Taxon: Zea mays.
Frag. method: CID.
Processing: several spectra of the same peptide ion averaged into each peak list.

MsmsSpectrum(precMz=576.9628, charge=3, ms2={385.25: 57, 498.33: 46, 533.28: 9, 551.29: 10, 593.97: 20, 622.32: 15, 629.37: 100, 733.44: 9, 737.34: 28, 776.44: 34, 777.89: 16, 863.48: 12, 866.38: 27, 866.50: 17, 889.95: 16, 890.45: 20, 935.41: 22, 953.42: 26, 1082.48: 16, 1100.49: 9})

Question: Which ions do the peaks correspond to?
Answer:
385.25 → y3 +PLR
498.33 → y4 +I
629.37 → y5 +M
776.44 → y6 +F
863.48 → y7 +S
551.29 → b5
622.32 → b6 +A
737.34 → b7 +D
866.38 → b8 +E
953.42 → b9 +S
1100.49 → b10 +F
533.28 → b5-18
935.41 → b9-18
1082.48 → b10-18

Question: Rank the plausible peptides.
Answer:
1. NVHSLADESFMIPLR [99%]